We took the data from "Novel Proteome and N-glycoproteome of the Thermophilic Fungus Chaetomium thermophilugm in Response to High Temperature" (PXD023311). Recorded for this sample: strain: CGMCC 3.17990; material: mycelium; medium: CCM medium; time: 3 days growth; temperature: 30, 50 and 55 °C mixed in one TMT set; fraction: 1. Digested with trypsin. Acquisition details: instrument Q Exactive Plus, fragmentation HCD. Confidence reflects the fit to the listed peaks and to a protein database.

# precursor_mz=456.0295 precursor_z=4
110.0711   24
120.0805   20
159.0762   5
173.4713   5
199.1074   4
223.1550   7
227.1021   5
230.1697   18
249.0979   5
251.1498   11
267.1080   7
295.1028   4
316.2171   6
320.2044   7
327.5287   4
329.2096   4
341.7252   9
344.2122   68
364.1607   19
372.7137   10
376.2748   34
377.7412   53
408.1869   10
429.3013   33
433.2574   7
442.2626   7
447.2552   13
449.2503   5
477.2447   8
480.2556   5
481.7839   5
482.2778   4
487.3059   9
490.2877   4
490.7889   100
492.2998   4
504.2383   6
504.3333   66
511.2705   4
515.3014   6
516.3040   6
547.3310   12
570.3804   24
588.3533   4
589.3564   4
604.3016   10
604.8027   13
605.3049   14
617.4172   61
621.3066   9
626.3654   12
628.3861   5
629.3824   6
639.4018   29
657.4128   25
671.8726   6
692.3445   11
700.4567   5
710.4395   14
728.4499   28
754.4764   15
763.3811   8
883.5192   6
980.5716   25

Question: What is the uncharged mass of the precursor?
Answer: It comes to 1820.089 Da, via (m/z − 1.00728) × 4.

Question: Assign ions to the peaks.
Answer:
- immonium H, 110.07
- int SA, 159.08
- int PE-CO, 199.11
- int HL-CO, 223.16
- int PE, 227.10
- cleaved tag, 230.17
- int EH-H2O, 249.10
- int HL, 251.15
- int EH, 267.11
- a1, 316.22
- y6+++, 327.53
- b1, 344.21
- int PEH, 364.16
- y1, 376.27
- y4++, 377.74
- a2, 429.30
- y5-H2O++, 433.26
- y5++, 442.26
- int IPEH, 477.24
- y6-H2O++, 481.78
- y6-NH3++, 482.28
- y2-NH3, 487.31
- y6++, 490.79
- y2, 504.33
- y7++, 547.33
- b3, 570.38
- int PEHLQ, 605.30
- y3, 617.42
- y9++, 626.37
- b4-H2O, 639.40
- b4, 657.41
- a5, 700.46
- b5-H2O, 710.44
- b5, 728.45
- y4, 754.48
- y5, 883.52
- y6, 980.57

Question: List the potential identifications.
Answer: [TMT6plex]-NLLSAIPEHLQK[TMT6plex]
Estimated probability: 0.99
Other contenders: none close

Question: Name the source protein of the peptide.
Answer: Cysteine synthase 1 (CTHT_0069910, G0SHG2, Chaetomium thermophilum), residues 359 to 370.

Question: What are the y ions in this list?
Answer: y1, y2, y3, y4, y5, y6, y7 and y9.

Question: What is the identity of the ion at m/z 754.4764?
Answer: The m/z 754.4764 peak is y4, meaning the last 4 residues (HLQK), charge 1+.